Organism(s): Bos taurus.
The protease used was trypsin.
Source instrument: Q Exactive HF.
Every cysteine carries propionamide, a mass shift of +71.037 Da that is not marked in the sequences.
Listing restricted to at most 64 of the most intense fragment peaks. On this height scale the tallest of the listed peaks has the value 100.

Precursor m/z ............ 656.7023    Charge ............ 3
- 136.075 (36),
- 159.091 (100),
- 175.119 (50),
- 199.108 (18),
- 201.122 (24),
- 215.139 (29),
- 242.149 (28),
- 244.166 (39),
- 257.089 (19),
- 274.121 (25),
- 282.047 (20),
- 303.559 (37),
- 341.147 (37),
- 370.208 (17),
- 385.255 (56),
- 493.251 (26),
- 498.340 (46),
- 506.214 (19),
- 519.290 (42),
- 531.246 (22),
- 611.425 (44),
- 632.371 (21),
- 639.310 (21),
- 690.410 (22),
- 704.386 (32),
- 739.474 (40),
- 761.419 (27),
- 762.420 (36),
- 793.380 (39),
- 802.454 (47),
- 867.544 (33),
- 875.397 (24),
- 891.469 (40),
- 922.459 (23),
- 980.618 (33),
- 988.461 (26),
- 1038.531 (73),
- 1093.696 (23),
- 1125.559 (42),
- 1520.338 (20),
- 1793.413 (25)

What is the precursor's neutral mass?
From (m/z − 1.00728) × 3 we get 1967.085 Da.

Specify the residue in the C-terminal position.
Arginine, R.

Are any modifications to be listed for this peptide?
No, there is none to report.

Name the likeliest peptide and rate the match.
{"CKEENTVILQQLLPLR": "confident, 99%"}

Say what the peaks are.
{"y1": 175.119, "LQQ internal": 370.208, "y3": 385.255, "y4": 498.340, "y5": 611.425, "y6": 739.474, "y7": 867.544, "b7": 875.397, "y8": 980.618, "b8": 988.461, "y9": 1093.696}

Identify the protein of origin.
Neurolysin, mitochondrial (NLN, A2VDQ5), residues 272 to 287.